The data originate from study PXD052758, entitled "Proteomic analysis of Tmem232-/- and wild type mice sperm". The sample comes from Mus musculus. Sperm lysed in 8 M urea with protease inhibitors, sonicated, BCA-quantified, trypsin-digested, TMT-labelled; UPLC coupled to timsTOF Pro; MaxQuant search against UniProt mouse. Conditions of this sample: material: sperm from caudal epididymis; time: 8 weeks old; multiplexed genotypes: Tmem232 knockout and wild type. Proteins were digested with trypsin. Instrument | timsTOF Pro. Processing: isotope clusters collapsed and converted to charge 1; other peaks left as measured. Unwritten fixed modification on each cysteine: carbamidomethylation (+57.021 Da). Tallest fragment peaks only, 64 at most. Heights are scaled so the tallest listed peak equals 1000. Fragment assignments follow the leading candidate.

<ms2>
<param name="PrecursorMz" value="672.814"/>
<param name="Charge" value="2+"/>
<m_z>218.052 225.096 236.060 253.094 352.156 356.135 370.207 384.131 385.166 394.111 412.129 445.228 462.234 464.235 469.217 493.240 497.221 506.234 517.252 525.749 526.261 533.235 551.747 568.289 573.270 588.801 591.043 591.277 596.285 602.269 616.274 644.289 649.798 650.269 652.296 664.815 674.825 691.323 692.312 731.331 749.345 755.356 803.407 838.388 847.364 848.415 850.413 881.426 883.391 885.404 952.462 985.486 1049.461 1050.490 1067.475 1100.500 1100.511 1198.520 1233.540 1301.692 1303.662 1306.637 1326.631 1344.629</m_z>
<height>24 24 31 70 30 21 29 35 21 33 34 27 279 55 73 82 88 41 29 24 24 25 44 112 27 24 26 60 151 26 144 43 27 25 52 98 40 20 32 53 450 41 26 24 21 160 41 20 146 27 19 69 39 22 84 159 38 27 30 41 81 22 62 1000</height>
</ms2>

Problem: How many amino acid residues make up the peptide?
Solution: Length: 12 residues.

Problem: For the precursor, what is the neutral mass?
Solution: Multiplying (m/z − 1.00728) by 2 gives a neutral mass of 1343.613 Da.

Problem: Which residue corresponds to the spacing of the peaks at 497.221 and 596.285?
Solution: Gap of 99.064 observed, consistent with residue mass 99.068 for valine (V).

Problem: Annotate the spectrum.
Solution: y4 = 462.234 | y5 = 591.277 | y7 = 749.345 | y8 = 848.415 | y9 = 985.486 | y9^2 = 493.240 | y10 = 1100.500 | y11^2 = 616.274 | b4 = 497.221 | b5 = 596.285 | b8 = 883.391 | b10 = 1067.475 | b11 = 1198.520 | y5-18 = 573.270 | y7-18 = 731.331 | b10-18 = 1049.461 | a4 = 469.217 | a5 = 568.289 | parent = 1344.629 | int DH-28 = 225.096 | int DH = 253.094 | int MDH = 384.131

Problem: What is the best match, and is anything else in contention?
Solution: LMDHVGTEPSMK
Confidence: 99%

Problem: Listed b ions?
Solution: b4, b5, b8, b10 and b11.

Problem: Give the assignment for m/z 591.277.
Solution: mz=591.277; ion=y5; description=the last 5 residues (EPSMK), charge 1+

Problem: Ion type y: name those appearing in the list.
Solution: y4, y5, y7, y8, y9, y10 and y11.